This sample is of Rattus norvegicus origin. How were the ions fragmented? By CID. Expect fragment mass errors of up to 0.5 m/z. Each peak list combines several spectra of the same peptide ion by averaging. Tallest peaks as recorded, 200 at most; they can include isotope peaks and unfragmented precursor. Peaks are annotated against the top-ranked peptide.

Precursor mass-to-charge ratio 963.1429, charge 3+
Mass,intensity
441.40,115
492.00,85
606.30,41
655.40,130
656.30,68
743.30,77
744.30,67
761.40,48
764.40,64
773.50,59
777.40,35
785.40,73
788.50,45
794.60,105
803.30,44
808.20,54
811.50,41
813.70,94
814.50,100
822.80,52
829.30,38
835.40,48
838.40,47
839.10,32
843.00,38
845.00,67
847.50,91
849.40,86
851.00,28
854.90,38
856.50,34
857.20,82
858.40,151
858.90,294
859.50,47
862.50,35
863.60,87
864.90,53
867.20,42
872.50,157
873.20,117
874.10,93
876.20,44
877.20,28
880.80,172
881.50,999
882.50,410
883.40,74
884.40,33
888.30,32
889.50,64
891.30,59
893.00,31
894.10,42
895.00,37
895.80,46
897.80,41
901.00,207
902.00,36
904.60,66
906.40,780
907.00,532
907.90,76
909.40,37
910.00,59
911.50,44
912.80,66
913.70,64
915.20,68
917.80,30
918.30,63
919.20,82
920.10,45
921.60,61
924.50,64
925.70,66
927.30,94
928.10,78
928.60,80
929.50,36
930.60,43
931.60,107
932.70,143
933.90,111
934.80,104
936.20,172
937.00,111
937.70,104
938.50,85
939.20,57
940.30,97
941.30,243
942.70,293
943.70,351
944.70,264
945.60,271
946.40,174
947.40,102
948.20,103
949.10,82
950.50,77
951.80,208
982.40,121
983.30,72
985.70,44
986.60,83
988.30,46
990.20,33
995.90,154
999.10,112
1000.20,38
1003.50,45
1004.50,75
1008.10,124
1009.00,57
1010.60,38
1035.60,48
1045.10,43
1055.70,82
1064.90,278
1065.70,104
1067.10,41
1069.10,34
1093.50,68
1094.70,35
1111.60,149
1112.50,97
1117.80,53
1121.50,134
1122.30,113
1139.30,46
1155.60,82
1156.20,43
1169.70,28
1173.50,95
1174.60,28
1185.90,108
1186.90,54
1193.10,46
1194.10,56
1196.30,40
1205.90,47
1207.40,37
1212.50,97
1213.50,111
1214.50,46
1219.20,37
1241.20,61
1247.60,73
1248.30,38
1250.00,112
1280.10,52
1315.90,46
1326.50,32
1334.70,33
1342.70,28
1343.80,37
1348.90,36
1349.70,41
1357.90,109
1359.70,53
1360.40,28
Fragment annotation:
- y5, 655.40
- y7 +PE, 881.50
- y7 2+, 441.40
- y8 +T, 982.40
- y8 2+, 492.00
- y9 +E, 1111.60
- y10 +T, 1212.50
- y21 2+, 1250.00
- y23 3+ +SM, 906.40
- b7, 761.40
- b9 +LE, 1003.50
- b11 +GL, 1173.50
- b11-H2O, 1155.60
- y5 M+1, 656.30
- y7 M+1, 882.50
- y8 M+1, 983.30
- y9 M+1, 1112.50
- b11 M+1, 1174.60
Candidates, best first:
1. GNSMEEILEGLKFNLTETPETEIHR, good, 90%
Chemical formula: C124H199N33O44S
Share of listed intensity explained: 23%
Species: Rattus norvegicus
Order taken from the database: G1-N2, S3-M4, E5-I7, L8-E9, G10-L11, K12-L15, P19-E20, T21-R25